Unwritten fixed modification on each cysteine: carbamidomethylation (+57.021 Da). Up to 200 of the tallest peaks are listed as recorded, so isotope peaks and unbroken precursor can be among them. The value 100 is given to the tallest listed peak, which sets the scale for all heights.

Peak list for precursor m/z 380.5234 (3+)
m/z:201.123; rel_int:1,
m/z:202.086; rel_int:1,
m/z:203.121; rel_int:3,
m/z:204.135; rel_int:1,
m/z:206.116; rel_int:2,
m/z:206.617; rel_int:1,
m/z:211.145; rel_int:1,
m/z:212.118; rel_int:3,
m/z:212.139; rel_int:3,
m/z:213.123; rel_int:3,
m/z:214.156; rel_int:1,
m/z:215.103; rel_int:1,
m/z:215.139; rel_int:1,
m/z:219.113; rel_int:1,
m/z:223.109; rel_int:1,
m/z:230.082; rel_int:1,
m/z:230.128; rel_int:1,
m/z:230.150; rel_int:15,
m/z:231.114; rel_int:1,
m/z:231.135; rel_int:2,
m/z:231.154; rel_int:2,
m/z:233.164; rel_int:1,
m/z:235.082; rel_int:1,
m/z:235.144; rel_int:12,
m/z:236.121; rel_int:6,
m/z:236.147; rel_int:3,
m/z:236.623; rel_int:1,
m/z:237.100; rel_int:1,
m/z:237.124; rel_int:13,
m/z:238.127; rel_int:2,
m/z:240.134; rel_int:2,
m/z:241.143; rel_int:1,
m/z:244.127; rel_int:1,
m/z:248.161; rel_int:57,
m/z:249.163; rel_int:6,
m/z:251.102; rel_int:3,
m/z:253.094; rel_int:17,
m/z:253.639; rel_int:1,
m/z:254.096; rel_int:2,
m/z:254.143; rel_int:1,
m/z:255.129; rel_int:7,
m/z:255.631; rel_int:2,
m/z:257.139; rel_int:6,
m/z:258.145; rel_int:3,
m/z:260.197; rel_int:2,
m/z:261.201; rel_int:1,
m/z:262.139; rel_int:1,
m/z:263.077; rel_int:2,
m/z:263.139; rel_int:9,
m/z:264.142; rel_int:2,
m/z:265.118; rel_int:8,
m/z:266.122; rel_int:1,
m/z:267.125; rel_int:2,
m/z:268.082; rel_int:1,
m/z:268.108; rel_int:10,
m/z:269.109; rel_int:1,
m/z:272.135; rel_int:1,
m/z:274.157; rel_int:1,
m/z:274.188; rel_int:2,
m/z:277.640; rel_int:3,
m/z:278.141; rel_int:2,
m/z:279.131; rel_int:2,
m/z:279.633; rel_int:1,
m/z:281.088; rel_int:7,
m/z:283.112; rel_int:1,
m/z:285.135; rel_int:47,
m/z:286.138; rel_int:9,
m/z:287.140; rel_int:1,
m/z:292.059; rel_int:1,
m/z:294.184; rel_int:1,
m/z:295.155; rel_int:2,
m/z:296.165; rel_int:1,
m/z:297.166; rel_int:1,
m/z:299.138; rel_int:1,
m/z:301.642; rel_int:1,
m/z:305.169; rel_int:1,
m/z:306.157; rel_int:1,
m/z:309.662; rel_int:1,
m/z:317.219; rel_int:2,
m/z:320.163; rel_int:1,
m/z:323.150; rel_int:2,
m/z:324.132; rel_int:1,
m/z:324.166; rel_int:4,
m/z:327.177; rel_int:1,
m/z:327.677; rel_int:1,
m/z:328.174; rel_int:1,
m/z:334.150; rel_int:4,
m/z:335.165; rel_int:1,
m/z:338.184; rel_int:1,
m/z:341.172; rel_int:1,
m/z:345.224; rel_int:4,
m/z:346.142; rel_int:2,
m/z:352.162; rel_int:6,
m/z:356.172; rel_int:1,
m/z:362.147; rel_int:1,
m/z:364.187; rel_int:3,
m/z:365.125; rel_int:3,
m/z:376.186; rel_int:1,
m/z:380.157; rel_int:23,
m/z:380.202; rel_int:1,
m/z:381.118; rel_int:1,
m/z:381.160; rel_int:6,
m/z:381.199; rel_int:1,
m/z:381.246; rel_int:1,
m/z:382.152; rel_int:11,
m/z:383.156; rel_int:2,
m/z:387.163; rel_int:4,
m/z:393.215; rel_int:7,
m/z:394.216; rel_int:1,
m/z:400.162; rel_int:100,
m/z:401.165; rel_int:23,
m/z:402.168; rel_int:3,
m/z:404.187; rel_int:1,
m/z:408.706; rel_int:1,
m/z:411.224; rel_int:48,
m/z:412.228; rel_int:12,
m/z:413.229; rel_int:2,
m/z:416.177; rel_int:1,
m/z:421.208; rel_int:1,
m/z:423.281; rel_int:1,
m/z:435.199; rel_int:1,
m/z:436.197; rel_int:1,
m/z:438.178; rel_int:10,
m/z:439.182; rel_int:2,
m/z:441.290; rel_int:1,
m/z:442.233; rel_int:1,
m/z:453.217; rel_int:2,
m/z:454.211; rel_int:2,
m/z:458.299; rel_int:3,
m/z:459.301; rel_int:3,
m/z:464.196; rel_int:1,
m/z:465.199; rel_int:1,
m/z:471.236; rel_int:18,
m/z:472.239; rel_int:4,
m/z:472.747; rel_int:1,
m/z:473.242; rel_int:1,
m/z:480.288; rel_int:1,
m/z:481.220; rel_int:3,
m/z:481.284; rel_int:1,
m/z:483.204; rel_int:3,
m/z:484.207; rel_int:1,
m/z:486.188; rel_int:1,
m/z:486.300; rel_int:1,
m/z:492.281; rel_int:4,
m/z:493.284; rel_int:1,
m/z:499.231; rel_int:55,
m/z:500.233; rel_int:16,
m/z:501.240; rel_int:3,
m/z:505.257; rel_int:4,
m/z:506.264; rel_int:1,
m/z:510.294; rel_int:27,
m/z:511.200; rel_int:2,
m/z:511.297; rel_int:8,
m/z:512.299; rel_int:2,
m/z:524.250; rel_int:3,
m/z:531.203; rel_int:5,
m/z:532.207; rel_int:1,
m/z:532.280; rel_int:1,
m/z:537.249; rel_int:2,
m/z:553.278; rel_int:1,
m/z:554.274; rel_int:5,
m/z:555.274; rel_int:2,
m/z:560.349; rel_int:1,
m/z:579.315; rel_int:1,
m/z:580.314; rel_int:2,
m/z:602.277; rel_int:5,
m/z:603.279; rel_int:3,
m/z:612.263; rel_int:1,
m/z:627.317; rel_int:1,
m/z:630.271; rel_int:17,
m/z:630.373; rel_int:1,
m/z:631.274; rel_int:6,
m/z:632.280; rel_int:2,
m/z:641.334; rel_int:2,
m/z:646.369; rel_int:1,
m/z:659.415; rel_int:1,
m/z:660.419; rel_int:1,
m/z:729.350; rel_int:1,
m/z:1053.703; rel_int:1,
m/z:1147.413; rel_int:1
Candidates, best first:
* FHDVMVYTK: 0.99
Modified residues: none | Chemical formula: C53H78N12O14S | Calculated monoisotopic mass: 1138.5481 Da | Precursor mass error: +0.2 ppm | Share of listed intensity explained: 72% | Backbone bonds with an ion: 6 of 8 | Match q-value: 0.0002 | Residues the ladder does not order: F1-H2, T8-K9
Peak identities: 203.121: VM-CO internal | 206.116: y3(2+) | 206.617: y3(2+)+i | 215.103: DV internal | 230.150: y2-H2O | 231.114: VM internal | 231.135: y2-NH3 | 231.154: y2-H2O+i | 235.144: VY-CO internal | 236.147: VY-CO internal+i | 237.124: YT-CO internal | 238.127: YT-CO internal+i | 248.161: y2 | 249.163: y2+i | 253.094: HD internal | 254.096: HD internal+i | 257.139: a2 | 263.139: VY internal | 264.142: VY internal+i | 265.118: YT internal | 266.122: YT internal+i | 267.125: b2-H2O | 285.135: b2 | 286.138: b2+i | 287.140: b2+2i | 346.142: DVM internal | 352.162: HDV internal | 356.172: b6-H2O(2+) | 364.187: VYT internal | 382.152: b3-H2O | 383.156: b3-H2O+i | 393.215: y3-H2O | 394.216: y3-H2O+i | 400.162: b3 | 401.165: b3+i | 402.168: b3+2i | 411.224: y3 | 412.228: y3+i | 413.229: y3+2i | 471.236: a4 | 472.239: a4+i | 473.242: a4+2i | 481.220: b4-H2O | 483.204: HDVM internal | 484.207: HDVM internal+i | 492.281: y4-H2O | 493.284: y4-H2O+i | 499.231: b4 | 500.233: b4+i | 501.240: b4+2i | 510.294: y4 | 511.297: y4+i | 512.299: y4+2i | 602.277: a5 | 603.279: a5+i | 612.263: b5-H2O | 630.271: b5 | 631.274: b5+i | 632.280: b5+2i | 641.334: y5

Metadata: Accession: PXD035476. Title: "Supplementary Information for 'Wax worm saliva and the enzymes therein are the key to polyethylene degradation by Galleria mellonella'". Organism of origin: Galleria mellonella. Experimental condition: material: saliva; time: larva; medium: beeswax. The digest was prepared with trypsin. The instrument was Q Exactive HF.